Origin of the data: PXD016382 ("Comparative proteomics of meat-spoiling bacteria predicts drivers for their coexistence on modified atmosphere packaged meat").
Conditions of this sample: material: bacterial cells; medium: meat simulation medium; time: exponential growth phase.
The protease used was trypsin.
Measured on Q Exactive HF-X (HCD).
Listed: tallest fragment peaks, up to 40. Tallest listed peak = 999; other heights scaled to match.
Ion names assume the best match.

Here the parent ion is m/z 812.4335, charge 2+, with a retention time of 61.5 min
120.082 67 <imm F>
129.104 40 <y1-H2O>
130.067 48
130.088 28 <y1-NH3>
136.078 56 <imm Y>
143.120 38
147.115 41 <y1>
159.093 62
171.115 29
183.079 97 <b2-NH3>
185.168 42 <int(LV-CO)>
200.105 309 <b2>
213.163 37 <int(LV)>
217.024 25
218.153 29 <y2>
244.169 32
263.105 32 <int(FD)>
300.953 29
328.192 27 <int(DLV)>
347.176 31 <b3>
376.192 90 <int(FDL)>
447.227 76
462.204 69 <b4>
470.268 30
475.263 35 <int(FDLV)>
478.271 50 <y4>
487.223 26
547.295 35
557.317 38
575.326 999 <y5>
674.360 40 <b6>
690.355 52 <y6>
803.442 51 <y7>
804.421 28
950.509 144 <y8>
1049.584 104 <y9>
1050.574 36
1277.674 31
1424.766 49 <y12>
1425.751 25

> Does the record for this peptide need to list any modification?
No, there is none to report.

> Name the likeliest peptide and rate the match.
#1 AQFDLVFLDPPYAK, probability 99%